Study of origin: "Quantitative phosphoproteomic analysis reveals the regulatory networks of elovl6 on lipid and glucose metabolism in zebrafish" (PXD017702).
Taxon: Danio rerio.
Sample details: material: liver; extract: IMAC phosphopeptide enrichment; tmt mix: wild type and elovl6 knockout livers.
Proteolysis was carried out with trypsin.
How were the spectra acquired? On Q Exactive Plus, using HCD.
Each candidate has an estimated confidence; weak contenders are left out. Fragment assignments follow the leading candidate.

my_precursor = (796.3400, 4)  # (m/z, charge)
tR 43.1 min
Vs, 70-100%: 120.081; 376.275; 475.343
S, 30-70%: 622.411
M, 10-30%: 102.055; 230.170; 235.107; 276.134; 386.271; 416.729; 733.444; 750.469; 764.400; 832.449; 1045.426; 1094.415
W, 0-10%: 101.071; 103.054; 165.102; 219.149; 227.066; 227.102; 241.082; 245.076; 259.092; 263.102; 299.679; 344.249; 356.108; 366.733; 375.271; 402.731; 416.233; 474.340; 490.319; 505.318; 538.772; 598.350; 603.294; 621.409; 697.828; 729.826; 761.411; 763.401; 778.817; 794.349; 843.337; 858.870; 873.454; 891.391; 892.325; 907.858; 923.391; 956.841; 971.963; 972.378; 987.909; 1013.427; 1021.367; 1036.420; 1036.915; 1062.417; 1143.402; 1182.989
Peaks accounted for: [(376.275, "y1 +K(tmt)"), (475.343, "y2 +V"), (622.411, "y3 +F"), (750.469, "y4 +Q"), (386.271, "b1 +(tmt)-R"), (598.350, "b3 +PD"), (299.679, "b3++"), (761.411, "b4 +Y"), (832.449, "b5 +A"), (416.729, "b5++"), (538.772, "b7++ +PM(ox)"), (603.294, "b8++ +E"), (892.325, "b12++"), (956.841, "b13++ +E"), (1021.367, "b14++ +E"), (1143.402, "b16++ +ED"), (733.444, "y4-NH3"), (778.817, "b11-H3PO4++"), (843.337, "b12-H3PO4++"), (907.858, "b13-H3PO4++"), (972.378, "b14-H3PO4++"), (1094.415, "b16-H3PO4++"), (227.066, "int. DE-H2O"), (235.107, "int. YA"), (241.082, "int. EE-H2O"), (245.076, "int. DE"), (259.092, "int. EE"), (263.102, "int. DF"), (276.134, "int. FQ"), (101.071, "immonium Q"), (102.055, "immonium E"), (120.081, "immonium F"), (230.170, "intact tag")]
Interpretation: (tmt)-RPDYAPM(ox)ES(ph)S(ph)DEEEEDFQFVK(tmt) - very high, 99%
Modified residues: a TMT 6/10/11-plex tag on the N-terminus, oxidation on M7, phosphorylation on S9, phosphorylation on S10 and a TMT 6/10/11-plex tag on K21 | Backbone bonds with an ion: 14 of 20 | Protein: Microfibrillar-associated protein 1 (mfap1, Q7ZTX7) | Location: 45-65 | Species: Danio rerio | Neutral mass: 3181.331 Da | Stretches of unproven order: P2-D3, P6-M7, S9-E12, E15-D16